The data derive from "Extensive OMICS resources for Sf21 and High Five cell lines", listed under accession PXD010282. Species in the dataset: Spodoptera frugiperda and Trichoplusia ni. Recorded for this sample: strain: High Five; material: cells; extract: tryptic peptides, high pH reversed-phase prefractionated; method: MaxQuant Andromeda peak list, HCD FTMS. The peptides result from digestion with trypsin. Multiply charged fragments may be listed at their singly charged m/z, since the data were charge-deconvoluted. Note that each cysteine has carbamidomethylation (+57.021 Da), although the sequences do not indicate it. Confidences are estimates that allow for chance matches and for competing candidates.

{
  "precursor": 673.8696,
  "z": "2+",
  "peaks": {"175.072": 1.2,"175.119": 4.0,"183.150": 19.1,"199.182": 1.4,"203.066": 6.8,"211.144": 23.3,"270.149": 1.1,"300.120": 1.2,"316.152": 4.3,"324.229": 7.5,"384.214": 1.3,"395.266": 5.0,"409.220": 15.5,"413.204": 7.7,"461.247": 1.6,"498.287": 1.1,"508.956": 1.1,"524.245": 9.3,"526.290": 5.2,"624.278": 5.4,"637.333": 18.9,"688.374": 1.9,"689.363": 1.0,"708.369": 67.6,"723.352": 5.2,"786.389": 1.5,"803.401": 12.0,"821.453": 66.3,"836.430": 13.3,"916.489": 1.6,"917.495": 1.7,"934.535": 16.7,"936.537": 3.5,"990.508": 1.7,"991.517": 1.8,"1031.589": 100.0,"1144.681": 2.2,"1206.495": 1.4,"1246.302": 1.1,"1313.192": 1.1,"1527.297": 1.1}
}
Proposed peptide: SDLPLIAIDSFR
Probability correct: 0.99
Alternative assignments: nothing close
Modifications: none; Calculated monoisotopic mass: 1345.7242 Da; Error: +0.4 ppm; Share of listed intensity explained: 86%; Bond coverage: 9 of 11; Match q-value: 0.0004; Peptide ends: one end was not made by the enzyme
Annotated peaks: a(2) at 175.072, y(1) at 175.119, int(LP-CO) at 183.150, b(2) at 203.066, int(LP) at 211.144, b(3) at 316.152, int(LPL) at 324.229, int(PLIA) at 395.266, y(3) at 409.220, b(4) at 413.204, y(4) at 524.245, b(5) at 526.290, y(5) at 637.333, y(6) at 708.369, y(7) at 821.453, y(8) at 934.535, y(9) at 1031.589, y(10) at 1144.681